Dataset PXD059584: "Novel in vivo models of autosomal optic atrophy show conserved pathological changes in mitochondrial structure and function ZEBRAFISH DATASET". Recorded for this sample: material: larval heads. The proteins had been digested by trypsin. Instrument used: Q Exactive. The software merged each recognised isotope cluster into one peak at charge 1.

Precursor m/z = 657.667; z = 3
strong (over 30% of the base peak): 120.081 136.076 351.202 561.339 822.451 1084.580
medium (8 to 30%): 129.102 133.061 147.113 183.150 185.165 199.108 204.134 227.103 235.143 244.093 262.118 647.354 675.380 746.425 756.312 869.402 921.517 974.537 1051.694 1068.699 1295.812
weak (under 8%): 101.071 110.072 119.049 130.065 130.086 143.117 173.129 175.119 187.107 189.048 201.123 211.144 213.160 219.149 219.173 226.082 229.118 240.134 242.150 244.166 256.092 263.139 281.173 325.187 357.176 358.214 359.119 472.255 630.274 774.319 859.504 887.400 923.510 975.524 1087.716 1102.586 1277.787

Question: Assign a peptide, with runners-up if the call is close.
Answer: DQDTGLGSLYVFNPIFGK
Confidence: high, 99%

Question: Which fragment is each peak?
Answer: 101.071 imm Q, 120.081 imm F, 129.102 y1-H2O, 130.086 y1-NH3, 136.076 imm Y, 147.113 y1, 173.129 SL-CO internal, 183.150 PI-CO internal, 187.107 y2-NH3, 201.123 SL internal, 204.134 y2, 211.144 PI internal, 226.082 b2-H2O, 235.143 YV-CO internal, 244.093 b2, 262.118 FN internal, 263.139 YV internal, 281.173 y5++, 325.187 NPI internal, 351.202 y3, 358.214 PIF internal, 359.119 b3, 472.255 FNPI internal, 561.339 y5, 630.274 b6, 675.380 y6, 756.312 b8-H2O, 774.319 b8, 822.451 y7, 869.402 b9-H2O, 921.517 y8, 1084.580 y9

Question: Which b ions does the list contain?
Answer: b2, b3, b6 and b8.

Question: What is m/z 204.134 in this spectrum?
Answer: mz=204.134; ion=y2; description=the last 2 residues (GK), charge 1+